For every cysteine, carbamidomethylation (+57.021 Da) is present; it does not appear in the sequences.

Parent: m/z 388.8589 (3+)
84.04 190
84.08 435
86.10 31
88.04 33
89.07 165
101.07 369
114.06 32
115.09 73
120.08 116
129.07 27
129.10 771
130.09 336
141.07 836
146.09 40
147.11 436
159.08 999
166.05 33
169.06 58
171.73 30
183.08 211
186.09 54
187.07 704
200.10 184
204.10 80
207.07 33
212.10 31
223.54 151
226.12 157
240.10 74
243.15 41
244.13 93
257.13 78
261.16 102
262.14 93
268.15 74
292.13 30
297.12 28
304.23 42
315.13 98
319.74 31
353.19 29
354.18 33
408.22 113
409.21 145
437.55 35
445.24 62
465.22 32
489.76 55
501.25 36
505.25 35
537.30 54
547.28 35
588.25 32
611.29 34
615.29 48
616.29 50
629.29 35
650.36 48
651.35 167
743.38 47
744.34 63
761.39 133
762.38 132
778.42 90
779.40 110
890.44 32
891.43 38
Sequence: ADAQQNKFN(+0.98)K (80%) / ADAQQN(+0.98)KFNK (10%)
Organism: Staphylococcus aureus; Observed mass: 1163.555 Da
Annotated peaks for the leading candidate: 84.04 imm Q-NH3, 84.08 imm K-NH3, 88.04 imm D, 101.07 imm Q, 120.08 imm F, 129.10 y1-H2O, 130.09 y1-NH3, 147.11 y1, 159.08 a2, 169.06 b2-H2O, 187.07 b2, 240.10 b3-H2O, 244.13 y2-H2O, 262.14 y2, 315.13 internal-DAQ, 409.21 y3, 489.76 y8++, 537.30 y4, 547.28 y9++, 651.35 y5, 762.38 y6-NH3, 779.40 y6, 890.44 y7-NH3

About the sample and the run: The sample was sourced from Saccharomyces cerevisiae. Recorded for this sample: material: cell lysate; extract: GFP-Trap immunoprecipitate. The digestion used trypsin. Instrument of acquisition: Q Exactive HF. Fragment peaks have been charge-reduced to 1+ wherever their charge could be determined.